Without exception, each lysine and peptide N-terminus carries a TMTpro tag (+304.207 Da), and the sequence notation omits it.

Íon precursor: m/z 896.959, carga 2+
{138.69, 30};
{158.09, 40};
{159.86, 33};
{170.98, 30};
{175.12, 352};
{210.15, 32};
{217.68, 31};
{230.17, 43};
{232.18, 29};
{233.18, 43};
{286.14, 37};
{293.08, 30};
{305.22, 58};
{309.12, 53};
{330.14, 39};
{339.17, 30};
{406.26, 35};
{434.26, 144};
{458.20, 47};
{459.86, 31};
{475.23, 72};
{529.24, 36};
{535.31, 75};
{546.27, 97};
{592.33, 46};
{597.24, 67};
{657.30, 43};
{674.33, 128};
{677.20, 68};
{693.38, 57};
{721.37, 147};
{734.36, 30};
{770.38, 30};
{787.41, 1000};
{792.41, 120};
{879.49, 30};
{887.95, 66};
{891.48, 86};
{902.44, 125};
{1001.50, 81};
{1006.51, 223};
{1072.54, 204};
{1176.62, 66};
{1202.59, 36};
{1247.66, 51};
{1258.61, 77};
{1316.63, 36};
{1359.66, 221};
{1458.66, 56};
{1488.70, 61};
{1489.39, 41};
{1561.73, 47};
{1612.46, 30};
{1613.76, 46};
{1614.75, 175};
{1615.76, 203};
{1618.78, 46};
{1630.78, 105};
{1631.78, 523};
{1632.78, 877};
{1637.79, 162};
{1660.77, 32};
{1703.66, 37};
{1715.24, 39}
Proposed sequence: ETGEAVDLGAAGAGDR [99%]
Elemental formula: C67[13C]7H122N20[15N]2O29
Theoretical neutral mass: 1791.8924 Da
Backbone bonds with an ion: 12 of 15
Source protein: Glutamate-rich protein 5 (Erich5, Q8K0S2)
Protein positions: 345-360
Ion assignments:
158.09: y1-NH3
175.12: y1
286.14: internal AVD
305.22: tag ion
330.14: y3-NH3
406.26: a1
434.26: b1
458.20: y5-NH3
475.23: y5
529.24: y6-NH3
535.31: b2
546.27: y6
592.33: b3
657.30: y8-NH3
674.33: y8
693.38: a4
721.37: b4
770.38: y9-NH3
787.41: y9
792.41: b5
887.95: precursor-H2O^2
891.48: b6
902.44: y10
1001.50: y11
1006.51: b7
1072.54: y12
1176.62: b9
1247.66: b10
1258.61: y14
1359.66: y15
1618.78: b15

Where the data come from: Sample origin: Mus musculus. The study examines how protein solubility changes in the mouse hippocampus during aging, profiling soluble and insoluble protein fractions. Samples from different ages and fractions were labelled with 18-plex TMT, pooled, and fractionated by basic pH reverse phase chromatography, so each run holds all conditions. Hippocampal tissue fractions run on short gels, in-gel trypsin digestion, TMT18-plex labelling, pooled, basic pH RP fractionation, nano C18 90 min gradient LC-MS/MS on Orbitrap Exploris 480, data-dependent HCD. Conditions of this sample: run type: fraction series; material: hippocampus; fraction: 11. Digestion enzyme: trypsin. Acquired on Orbitrap Exploris 480 with HCD.